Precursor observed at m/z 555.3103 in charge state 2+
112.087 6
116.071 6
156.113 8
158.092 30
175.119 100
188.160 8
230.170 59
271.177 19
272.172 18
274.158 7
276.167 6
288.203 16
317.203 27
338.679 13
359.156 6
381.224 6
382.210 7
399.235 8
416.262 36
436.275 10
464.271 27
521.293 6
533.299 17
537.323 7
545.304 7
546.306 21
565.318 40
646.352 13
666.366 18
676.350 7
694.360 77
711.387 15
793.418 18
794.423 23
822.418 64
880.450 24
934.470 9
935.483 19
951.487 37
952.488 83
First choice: [TMT6plex]-SFTEQLR (99%)
Chemical formula: C46[13C]4H81N12[15N]O15 | Theoretical neutral mass: 1108.6080 Da | Precursor error: -1.7 ppm | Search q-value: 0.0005 | Neutral mass: 1108.606 Da | Residues the ladder does not order: none
Matched peaks:
y1	175.119
y2	288.203
y3	416.262
y4	545.304
y5	646.352
y6	793.418
b1	317.203
b2	464.271
b3	565.318
b4	694.360
b5	822.418
y1-NH3	158.092
y2-NH3	271.177
y3-NH3	399.235
b4-H2O	676.350
a2	436.275
a3	537.323
a4	666.366
a5	794.423
precursor-H2O(2+)	546.306
int(TEQ)	359.156
imm R-NH3	112.087
whole tag	230.170

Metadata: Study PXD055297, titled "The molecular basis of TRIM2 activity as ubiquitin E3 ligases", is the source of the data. Species listed for the study: Homo sapiens and Mus musculus. Experimental condition: method: TMT isobaric labelling, high pH reversed-phase fractionation, nanoLC-MS/MS DDA; fraction: fraction 10. The proteins had been digested by trypsin. Peptide fragmentation: HCD.